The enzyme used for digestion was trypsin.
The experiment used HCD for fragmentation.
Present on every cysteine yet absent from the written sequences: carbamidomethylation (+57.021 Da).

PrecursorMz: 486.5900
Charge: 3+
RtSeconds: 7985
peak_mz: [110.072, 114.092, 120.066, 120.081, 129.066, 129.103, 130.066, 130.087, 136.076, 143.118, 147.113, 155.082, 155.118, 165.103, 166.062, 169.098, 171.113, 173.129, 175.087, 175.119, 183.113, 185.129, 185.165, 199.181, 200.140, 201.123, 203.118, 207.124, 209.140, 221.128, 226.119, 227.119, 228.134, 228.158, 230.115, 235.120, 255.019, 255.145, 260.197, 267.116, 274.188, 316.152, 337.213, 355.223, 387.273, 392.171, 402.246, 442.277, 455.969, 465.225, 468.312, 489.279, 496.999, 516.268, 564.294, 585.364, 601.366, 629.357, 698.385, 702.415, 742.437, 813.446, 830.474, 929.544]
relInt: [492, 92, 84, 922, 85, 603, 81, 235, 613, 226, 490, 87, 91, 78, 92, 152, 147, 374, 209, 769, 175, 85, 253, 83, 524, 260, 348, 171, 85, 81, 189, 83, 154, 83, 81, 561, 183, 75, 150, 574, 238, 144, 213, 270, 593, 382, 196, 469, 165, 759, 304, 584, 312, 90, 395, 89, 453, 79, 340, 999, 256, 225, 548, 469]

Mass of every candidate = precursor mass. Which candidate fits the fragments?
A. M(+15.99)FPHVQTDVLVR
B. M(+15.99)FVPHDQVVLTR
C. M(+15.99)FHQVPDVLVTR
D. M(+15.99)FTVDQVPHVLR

A fits best. Matched b and y ions per candidate: 7 for A, 2 for B, 2 for C and 2 for D.

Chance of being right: 99%
Ion assignments: 110.072 is H immonium, 120.081 is F immonium, 175.119 is y1+, 267.116 is a2+, 274.188 is y2+, 316.152 is internal TDV, 387.273 is y3+, 465.225 is b4-CH4SO+, 564.294 is b5-CH4SO+, 601.366 is y5+, 702.415 is y6+, 813.446 is y7-NH3+, 830.474 is y7+, 929.544 is y8+